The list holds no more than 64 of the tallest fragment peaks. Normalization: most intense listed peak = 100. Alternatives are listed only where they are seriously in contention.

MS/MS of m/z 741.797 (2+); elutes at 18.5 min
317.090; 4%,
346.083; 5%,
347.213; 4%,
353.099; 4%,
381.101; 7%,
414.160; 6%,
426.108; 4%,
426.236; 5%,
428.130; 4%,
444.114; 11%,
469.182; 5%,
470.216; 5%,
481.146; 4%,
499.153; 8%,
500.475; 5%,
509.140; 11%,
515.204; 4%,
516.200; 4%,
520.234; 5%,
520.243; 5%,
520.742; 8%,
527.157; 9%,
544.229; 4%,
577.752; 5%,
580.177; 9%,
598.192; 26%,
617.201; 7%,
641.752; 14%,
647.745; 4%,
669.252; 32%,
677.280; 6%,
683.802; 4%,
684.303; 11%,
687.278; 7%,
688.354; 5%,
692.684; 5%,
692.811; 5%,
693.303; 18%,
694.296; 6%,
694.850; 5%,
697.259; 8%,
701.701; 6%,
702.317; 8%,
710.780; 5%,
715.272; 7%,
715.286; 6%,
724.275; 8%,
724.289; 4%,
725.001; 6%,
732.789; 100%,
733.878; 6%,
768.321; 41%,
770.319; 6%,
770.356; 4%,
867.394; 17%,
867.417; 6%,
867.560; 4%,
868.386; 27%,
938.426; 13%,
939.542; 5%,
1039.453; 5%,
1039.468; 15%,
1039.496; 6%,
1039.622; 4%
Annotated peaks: 669.252 (y4), 768.321 (y5), 867.394 (y6), 938.426 (y7), 1039.468 (y8), 520.243 (y8 2+), 641.752 (y9 2+), 677.280 (y10 2+), 444.114 (b3), 715.272 (b6), 426.108 (b3-H2O), 527.157 (b4-H2O), 598.192 (b5-H2O), 697.259 (b6-H2O), 687.278 (a6), 692.811 (precursor-H3PO4 2+), 732.789 (precursor-H2O 2+)
Proposed peptides: {"EAY(+79.97)TAVVY(+79.97)HNR": "confident, 99%"}
Modifications: phosphorylation on Y3 and phosphorylation on Y8
Elemental formula: C59H89N17O24P2
Calculated mass: 1481.5742 Da
Share of listed intensity explained: 52%
Protein's organism: Homo sapiens
Measured neutral mass: 1481.579 Da

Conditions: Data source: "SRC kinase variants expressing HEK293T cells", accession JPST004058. This one is from Homo sapiens. HEK293T cells expressing GFP-fused SRC kinase domain variants were compared with GFP-only control cells. Phosphopeptides were enriched and analysed by phosphoproteomics to study the effects of the variants. Experimental condition: strain: HEK293T; material: cell lysate; extract: TiO2 phosphopeptide enrichment. Enzyme used for proteolysis: trypsin.